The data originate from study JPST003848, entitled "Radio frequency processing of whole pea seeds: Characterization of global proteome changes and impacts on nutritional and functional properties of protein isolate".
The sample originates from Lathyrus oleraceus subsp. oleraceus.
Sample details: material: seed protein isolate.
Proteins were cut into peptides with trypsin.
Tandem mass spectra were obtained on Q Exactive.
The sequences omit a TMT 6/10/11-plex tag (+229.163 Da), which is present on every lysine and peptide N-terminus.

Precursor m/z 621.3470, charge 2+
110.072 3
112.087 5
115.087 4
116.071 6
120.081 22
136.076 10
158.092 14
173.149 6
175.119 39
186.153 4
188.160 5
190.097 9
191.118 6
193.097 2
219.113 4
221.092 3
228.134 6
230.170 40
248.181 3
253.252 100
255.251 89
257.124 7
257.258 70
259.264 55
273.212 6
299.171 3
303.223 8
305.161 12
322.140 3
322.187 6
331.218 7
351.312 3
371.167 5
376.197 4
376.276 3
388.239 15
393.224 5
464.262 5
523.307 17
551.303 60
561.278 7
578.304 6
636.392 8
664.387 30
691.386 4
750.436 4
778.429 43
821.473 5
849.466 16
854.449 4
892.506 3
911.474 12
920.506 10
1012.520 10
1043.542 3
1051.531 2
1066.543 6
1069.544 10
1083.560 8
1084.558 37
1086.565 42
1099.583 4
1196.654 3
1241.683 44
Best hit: TGYINAAFR
P(correct): 0.99
Modified residues: only the fixed ones
Monoisotopic mass: 1240.6767 Da
Precursor error: +2.2 ppm
Bond coverage: 8 of 8
Stretches of unproven order: none
Fragment assignments:
mz,ion
112.087,immonium R-NH3
120.081,immonium F
136.076,immonium Y
158.092,y1-NH3
175.119,y1
230.170,tag ion
257.124,int(NAA)
299.171,int(INA)
303.223,a1
305.161,y2-NH3
322.187,y2
331.218,b1
376.197,y3-NH3
388.239,b2
393.224,y3
464.262,y4
523.307,a3
551.303,b3
561.278,y5-NH3
578.304,y5
636.392,a4
664.387,b4
691.386,y6
750.436,a5
778.429,b5
821.473,a6
849.466,b6
854.449,y7
892.506,a7
911.474,y8
920.506,b7
1241.683,p